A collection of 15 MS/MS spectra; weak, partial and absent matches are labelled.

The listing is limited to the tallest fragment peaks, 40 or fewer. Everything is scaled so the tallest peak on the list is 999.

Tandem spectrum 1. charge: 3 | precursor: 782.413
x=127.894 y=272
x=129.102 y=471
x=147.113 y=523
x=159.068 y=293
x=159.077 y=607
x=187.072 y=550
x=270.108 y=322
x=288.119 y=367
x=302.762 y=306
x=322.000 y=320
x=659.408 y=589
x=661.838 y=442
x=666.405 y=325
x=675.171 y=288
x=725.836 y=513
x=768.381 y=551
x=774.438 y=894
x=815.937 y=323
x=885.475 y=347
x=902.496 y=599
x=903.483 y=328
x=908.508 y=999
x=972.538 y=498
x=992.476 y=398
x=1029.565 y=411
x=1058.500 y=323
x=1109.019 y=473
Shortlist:
1) DATNQGLFRGVGQVQN[Deamidated]GLATAVK, fairly confident
PTMs: deamidation on N16
Chemical formula: C100H165N31O34
Fragment ions: 147.113 y_1, 659.408 y_7, 774.438 y_8, 902.496 y_9, 908.508 y_18++, 972.538 y_19++, 1029.565 y_20++, 187.072 b_2, 288.119 b_3, 129.102 y_1-H2O, 885.475 y_9-NH3, 270.108 b_3-H2O, 159.077 a_2

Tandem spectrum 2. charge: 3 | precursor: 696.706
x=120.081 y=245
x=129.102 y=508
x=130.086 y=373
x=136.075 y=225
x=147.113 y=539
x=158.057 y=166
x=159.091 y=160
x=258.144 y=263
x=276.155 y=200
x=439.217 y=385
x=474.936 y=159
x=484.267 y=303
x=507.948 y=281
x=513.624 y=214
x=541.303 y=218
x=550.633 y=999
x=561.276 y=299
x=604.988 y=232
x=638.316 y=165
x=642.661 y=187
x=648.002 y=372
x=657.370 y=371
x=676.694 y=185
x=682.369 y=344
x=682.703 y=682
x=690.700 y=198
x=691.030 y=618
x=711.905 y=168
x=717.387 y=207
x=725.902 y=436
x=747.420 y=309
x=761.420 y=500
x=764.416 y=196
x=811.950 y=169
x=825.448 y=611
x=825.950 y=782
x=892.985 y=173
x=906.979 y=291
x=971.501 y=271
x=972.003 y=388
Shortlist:
1) [Carbamyl]-FVRDLVREVVGHAQYEK, doubtful
Fragment ions: 147.113 y_1, 276.155 y_2, 439.217 y_3, 638.316 y_5, 764.416 y_13++, 561.276 b_4, 657.370 b_11++, 725.902 b_12++, 761.420 b_13++, 825.448 b_14++, 906.979 b_15++, 971.501 b_16++, 129.102 y_1-H2O, 130.086 y_1-NH3, 258.144 y_2-H2O, 717.387 b_12-NH3++, 690.700 parent-H2O+++, 691.030 parent-NH3+++, 120.081 imm. F, 136.075 imm. Y, 825.950 b_14++ 13C, 972.003 b_16++ 13C

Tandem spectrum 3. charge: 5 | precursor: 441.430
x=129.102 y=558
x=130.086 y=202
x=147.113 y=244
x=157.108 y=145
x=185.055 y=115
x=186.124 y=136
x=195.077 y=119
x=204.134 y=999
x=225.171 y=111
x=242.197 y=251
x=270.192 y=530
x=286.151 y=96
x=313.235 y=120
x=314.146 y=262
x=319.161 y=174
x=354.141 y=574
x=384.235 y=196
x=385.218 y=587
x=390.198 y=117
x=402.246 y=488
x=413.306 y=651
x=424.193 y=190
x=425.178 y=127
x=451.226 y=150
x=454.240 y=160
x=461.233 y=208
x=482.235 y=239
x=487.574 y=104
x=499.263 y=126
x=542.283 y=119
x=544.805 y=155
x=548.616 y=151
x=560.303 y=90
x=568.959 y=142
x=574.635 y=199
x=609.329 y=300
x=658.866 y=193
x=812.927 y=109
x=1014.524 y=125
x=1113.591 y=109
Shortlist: none found

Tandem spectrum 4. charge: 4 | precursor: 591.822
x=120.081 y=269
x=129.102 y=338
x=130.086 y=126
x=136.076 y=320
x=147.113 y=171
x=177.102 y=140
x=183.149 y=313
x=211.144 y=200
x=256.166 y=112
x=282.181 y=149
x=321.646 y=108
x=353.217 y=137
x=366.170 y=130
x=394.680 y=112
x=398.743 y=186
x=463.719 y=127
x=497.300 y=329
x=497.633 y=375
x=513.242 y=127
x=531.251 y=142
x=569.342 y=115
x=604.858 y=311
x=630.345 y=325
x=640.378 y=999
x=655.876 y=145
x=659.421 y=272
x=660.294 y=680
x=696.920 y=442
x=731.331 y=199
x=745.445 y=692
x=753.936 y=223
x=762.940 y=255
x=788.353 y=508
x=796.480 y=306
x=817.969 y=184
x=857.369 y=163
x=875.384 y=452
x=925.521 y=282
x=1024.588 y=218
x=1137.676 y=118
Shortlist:
1) [Carbamyl]-RETTEAGSPLAALVEHGISRVK, leaning
Fragment ions: 147.113 y_1, 659.421 y_6, 796.480 y_7, 398.743 y_7++, 925.521 y_8, 1024.588 y_9, 1137.676 y_10, 569.342 y_10++, 604.858 y_11++, 640.378 y_12++, 696.920 y_13++, 745.445 y_14++, 497.300 y_14+++, 531.251 b_4, 660.294 b_5, 731.331 b_6, 366.170 b_6++, 788.353 b_7, 394.680 b_7++, 875.384 b_8, 129.102 y_1-H2O, 130.086 y_1-NH3, 513.242 b_4-H2O, 321.646 b_5-H2O++, 857.369 b_8-H2O, 183.149 internal-PL-CO, 211.144 internal-PL, 256.166 internal-LAA, 282.181 internal-PLA, 353.217 internal-PLAA, 497.633 y_14+++ 13C

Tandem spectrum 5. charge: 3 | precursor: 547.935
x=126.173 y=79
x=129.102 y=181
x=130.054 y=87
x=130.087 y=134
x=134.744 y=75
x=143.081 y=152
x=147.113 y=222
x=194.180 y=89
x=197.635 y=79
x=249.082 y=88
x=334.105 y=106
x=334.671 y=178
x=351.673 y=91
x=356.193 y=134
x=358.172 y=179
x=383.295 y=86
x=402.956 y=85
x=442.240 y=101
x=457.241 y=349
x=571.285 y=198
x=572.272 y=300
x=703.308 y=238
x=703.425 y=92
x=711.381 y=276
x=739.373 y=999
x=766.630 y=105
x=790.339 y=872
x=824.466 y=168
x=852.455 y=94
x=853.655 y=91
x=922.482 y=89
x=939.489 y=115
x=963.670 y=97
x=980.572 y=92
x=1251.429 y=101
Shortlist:
1) VGREEPAISMDVN[Ammonia-loss]GGK, leaning
Fragment ions: 147.113 y_1, 358.172 y_4, 457.241 y_5, 572.272 y_6, 703.308 y_7, 790.339 y_8, 442.240 b_4, 571.285 b_5, 334.671 b_6++, 739.373 b_7, 852.455 b_8, 939.489 b_9, 130.087 y_1-NH3, 129.102 a_2, 711.381 a_7, 824.466 a_8, 334.105 internal-SMD

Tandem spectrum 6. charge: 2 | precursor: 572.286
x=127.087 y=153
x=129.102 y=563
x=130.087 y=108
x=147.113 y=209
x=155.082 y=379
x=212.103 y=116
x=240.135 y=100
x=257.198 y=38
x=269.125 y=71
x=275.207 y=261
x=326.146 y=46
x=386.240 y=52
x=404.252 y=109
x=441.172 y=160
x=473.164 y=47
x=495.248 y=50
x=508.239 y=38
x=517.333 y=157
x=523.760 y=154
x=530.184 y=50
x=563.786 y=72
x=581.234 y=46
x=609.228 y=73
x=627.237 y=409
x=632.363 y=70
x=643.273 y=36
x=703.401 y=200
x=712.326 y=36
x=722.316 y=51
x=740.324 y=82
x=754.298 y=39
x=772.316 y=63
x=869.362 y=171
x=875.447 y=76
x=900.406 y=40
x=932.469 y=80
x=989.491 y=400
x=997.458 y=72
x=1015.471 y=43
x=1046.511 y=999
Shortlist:
1) PGGGGDADIEKK, confident
PTMs: none
Chemical formula: C47H78N14O19
Fragment ions: 147.113 y_1, 275.207 y_2, 404.252 y_3, 517.333 y_4, 632.363 y_5, 703.401 y_6, 875.447 y_8, 932.469 y_9, 989.491 y_10, 495.248 y_10++, 1046.511 y_11, 523.760 y_11++, 155.082 b_2, 212.103 b_3, 269.125 b_4, 326.146 b_5, 441.172 b_6, 627.237 b_8, 740.324 b_9, 869.362 b_10, 997.458 b_11, 129.102 y_1-H2O, 130.087 y_1-NH3, 257.198 y_2-H2O, 386.240 y_3-H2O, 609.228 b_8-H2O, 722.316 b_9-H2O, 127.087 a_2, 712.326 a_9

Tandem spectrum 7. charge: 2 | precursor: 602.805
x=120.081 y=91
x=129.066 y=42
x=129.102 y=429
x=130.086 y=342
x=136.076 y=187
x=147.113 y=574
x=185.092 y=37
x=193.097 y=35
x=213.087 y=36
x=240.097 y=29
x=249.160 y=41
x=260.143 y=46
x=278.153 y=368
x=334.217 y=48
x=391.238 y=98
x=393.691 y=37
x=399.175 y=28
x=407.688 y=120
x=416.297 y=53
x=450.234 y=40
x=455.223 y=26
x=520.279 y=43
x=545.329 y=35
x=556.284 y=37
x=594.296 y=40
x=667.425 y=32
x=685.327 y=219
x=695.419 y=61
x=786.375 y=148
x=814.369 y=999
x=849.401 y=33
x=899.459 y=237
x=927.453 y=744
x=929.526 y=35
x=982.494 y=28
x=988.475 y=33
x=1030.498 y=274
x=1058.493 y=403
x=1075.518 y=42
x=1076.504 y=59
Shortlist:
1) AQREAEELMK, confident
PTMs: none
Chemical formula: C49H85N15O18S
Fragment ions: 147.113 y_1, 278.153 y_2, 391.238 y_3, 520.279 y_4, 849.401 y_7, 556.284 b_5, 685.327 b_6, 814.369 b_7, 407.688 b_7++, 927.453 b_8, 1058.493 b_9, 129.102 y_1-H2O, 130.086 y_1-NH3, 260.143 y_2-H2O, 988.475 y_8-NH3, 399.175 b_7-NH3++, 455.223 b_8-H2O++, 786.375 a_7, 899.459 a_8, 1030.498 a_9, 594.296 parent-NH3++

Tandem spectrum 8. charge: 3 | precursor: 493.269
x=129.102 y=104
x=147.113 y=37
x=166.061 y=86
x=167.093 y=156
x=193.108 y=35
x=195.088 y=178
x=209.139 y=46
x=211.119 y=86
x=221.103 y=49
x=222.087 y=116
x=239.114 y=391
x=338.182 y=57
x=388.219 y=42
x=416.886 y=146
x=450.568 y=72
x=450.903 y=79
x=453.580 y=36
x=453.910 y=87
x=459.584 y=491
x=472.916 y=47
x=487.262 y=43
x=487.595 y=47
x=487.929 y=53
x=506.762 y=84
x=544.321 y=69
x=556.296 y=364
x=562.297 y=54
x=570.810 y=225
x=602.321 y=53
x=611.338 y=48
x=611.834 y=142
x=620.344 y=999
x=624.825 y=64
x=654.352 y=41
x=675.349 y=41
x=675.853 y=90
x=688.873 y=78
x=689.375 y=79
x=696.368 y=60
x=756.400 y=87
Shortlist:
1) THVVREPDRPGSK, confident
PTMs: none
Chemical formula: C62H104N22O20
Fragment ions: 147.113 y_1, 388.219 y_4, 544.321 y_5, 756.400 y_7, 570.810 y_10++, 620.344 y_11++, 688.873 y_12++, 459.584 y_12+++, 239.114 b_2, 338.182 b_3, 129.102 y_1-H2O, 562.297 y_10-NH3++, 611.338 y_11-H2O++, 611.834 y_11-NH3++, 221.103 b_2-H2O, 211.119 a_2, 487.262 parent-H2O+++, 487.595 parent-NH3+++, 487.929 parent-NH3+++ 13C, 689.375 y_12++ 13C

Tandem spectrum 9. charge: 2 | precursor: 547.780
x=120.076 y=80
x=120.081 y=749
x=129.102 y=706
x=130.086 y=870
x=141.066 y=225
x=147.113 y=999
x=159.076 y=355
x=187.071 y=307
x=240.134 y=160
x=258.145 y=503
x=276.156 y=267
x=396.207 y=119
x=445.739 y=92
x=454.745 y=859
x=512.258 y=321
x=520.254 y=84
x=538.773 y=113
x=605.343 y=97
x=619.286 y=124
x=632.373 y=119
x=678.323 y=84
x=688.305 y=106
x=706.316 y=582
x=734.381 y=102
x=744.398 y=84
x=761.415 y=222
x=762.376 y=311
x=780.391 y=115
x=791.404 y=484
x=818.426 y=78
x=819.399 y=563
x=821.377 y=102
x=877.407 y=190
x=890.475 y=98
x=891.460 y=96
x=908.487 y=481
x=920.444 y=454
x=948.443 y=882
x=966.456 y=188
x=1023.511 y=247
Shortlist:
1) ADFERSIEK, confident
PTMs: none
Chemical formula: C47H75N13O17
Fragment ions: 147.113 y_1, 276.156 y_2, 632.373 y_5, 761.415 y_6, 908.487 y_7, 454.745 y_7++, 1023.511 y_8, 512.258 y_8++, 187.071 b_2, 619.286 b_5, 706.316 b_6, 819.399 b_7, 948.443 b_8, 129.102 y_1-H2O, 130.086 y_1-NH3, 258.145 y_2-H2O, 890.475 y_7-H2O, 891.460 y_7-NH3, 445.739 y_7-H2O++, 688.305 b_6-H2O, 159.076 a_2, 678.323 a_6, 791.404 a_7, 920.444 a_8, 538.773 parent-H2O++, 520.254 internal-FERS, 120.081 imm. F

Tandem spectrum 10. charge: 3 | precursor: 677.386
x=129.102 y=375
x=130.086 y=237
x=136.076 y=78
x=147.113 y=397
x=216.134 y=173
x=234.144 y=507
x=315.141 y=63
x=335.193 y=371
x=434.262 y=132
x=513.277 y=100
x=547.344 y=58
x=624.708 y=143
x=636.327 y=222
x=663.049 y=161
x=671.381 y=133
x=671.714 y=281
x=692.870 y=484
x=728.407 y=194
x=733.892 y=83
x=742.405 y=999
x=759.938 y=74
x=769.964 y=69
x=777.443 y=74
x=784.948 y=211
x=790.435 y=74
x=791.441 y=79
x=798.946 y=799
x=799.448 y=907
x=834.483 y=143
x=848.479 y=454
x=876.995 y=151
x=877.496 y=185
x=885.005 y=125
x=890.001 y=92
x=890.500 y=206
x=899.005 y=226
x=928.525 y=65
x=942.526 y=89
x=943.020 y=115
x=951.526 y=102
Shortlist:
1) [Carbamyl]-DRVVPERYVNLVIVTSK, tentative
Fragment ions: 147.113 y_1, 234.144 y_2, 335.193 y_3, 434.262 y_4, 547.344 y_5, 624.708 y_16+++, 315.141 b_2, 513.277 b_4, 636.327 b_10++, 692.870 b_11++, 742.405 b_12++, 798.946 b_13++, 848.479 b_14++, 899.005 b_15++, 942.526 b_16++, 129.102 y_1-H2O, 130.086 y_1-NH3, 216.134 y_2-H2O, 733.892 b_12-NH3++, 790.435 b_13-NH3++, 890.001 b_15-H2O++, 671.381 parent-H2O+++, 671.714 parent-NH3+++, 136.076 imm. Y, 799.448 b_13++ 13C, 943.020 b_16++ 13C

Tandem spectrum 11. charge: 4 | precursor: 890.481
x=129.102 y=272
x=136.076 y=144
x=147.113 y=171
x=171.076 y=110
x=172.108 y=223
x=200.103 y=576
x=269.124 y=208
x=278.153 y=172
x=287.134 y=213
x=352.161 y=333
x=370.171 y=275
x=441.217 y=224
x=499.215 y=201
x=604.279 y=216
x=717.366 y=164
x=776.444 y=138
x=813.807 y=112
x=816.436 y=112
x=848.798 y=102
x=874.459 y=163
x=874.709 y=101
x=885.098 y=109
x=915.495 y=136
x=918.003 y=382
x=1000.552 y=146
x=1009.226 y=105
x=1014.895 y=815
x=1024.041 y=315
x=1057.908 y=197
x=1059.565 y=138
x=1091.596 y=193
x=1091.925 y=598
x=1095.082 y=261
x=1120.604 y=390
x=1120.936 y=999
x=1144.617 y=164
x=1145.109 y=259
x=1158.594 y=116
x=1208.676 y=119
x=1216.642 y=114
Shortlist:
1) [Carbamyl]-GVSTEPFLRQIVAAPDARLTQHQALVLYYMK, fairly confident
PTMs: carbamylation on the N-terminus
Chemical formula: C161H256N44O45S
Fragment ions: 147.113 y_1, 278.153 y_2, 441.217 y_3, 604.279 y_4, 717.366 y_5, 816.436 y_6, 1000.552 y_8, 918.003 y_15++, 1024.041 y_17++, 1059.565 y_18++, 1095.082 y_19++, 1144.617 y_20++, 1014.895 y_26+++, 1057.908 y_27+++, 1091.596 y_28+++, 1120.604 y_29+++, 200.103 b_2, 287.134 b_3, 1158.594 b_10, 129.102 y_1-H2O, 269.124 b_3-H2O, 370.171 b_4-H2O, 499.215 b_5-H2O, 172.108 a_2, 136.076 imm. Y, 1091.925 y_28+++ 13C, 1120.936 y_29+++ 13C, 1145.109 y_20++ 13C

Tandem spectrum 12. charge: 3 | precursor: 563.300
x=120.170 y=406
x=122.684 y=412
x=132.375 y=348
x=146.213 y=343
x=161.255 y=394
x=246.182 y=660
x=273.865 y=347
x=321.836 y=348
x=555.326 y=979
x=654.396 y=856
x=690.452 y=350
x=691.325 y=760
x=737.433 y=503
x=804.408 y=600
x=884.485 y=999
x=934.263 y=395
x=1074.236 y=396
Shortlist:
1) [Carbamyl]-LRELVTELQSDDVK, doubtful
Fragment ions: 246.182 y_2, 691.325 y_6, 804.408 y_7, 555.326 b_4, 654.396 b_5, 884.485 b_7, 737.433 b_6-H2O

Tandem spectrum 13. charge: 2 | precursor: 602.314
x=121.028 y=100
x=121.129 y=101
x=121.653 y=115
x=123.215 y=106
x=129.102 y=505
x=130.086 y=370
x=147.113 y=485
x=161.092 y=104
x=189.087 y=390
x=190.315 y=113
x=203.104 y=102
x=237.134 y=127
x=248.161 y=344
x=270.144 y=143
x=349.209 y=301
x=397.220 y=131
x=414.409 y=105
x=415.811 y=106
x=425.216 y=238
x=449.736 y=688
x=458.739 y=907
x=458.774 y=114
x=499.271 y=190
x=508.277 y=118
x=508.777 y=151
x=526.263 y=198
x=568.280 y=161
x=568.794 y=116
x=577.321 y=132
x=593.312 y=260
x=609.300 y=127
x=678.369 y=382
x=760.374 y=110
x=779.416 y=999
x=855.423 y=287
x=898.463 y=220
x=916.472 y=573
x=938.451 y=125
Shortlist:
1) STVHTTIDTTK, confident
PTMs: none
Chemical formula: C50H86N14O20
Fragment ions: 147.113 y_1, 248.161 y_2, 349.209 y_3, 577.321 y_5, 678.369 y_6, 779.416 y_7, 916.472 y_8, 458.739 y_8++, 508.277 y_9++, 189.087 b_2, 425.216 b_4, 526.263 b_5, 855.423 b_8, 129.102 y_1-H2O, 130.086 y_1-NH3, 898.463 y_8-H2O, 449.736 y_8-H2O++, 499.271 y_9-H2O++, 270.144 b_3-H2O, 609.300 b_6-H2O, 161.092 a_2, 397.220 a_4, 593.312 parent-H2O++, 203.104 internal-TT, 237.134 internal-VH, 508.777 y_9++ 13C

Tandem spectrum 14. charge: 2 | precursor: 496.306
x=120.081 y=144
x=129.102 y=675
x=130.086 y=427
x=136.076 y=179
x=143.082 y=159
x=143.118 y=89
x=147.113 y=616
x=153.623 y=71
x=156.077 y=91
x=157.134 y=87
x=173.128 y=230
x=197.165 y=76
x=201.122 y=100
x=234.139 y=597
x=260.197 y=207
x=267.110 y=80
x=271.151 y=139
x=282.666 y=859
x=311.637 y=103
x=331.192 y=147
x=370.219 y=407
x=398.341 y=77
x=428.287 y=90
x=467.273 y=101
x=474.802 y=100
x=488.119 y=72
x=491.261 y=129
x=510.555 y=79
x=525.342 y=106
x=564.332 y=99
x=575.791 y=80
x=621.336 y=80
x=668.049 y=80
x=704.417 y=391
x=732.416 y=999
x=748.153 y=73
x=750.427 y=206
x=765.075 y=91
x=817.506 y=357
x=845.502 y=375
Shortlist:
1) [Carbamyl]-ARVPPPALK, leaning
Fragment ions: 147.113 y_1, 260.197 y_2, 428.287 y_4, 525.342 y_5, 271.151 b_2, 370.219 b_3, 467.273 b_4, 234.139 b_4++, 282.666 b_5++, 331.192 b_6++, 732.416 b_7, 845.502 b_8, 129.102 y_1-H2O, 130.086 y_1-NH3, 704.417 a_7, 817.506 a_8

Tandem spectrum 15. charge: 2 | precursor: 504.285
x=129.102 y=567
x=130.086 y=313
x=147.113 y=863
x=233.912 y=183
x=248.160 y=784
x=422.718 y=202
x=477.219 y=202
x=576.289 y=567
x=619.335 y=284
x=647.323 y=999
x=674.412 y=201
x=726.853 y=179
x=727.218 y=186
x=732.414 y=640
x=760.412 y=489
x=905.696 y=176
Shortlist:
1) [Carbamyl]-RYNVAITK, fairly confident
PTMs: carbamylation on the N-terminus
Chemical formula: C44H74N14O13
Fragment ions: 147.113 y_1, 248.160 y_2, 477.219 b_3, 576.289 b_4, 647.323 b_5, 760.412 b_6, 129.102 y_1-H2O, 130.086 y_1-NH3, 422.718 b_7-NH3++, 619.335 a_5, 732.414 a_6

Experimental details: The sample was taken from Trichoplusia ni. Sample details: strain: High Five cells; material: purified recombinant human UBR4/KCMF1/CALM1 complex with copurified insect proteins; extract: HisTrap affinity and size-exclusion purification. Protease: trypsin. Instrument: Orbitrap Exploris 480; fragmentation: HCD.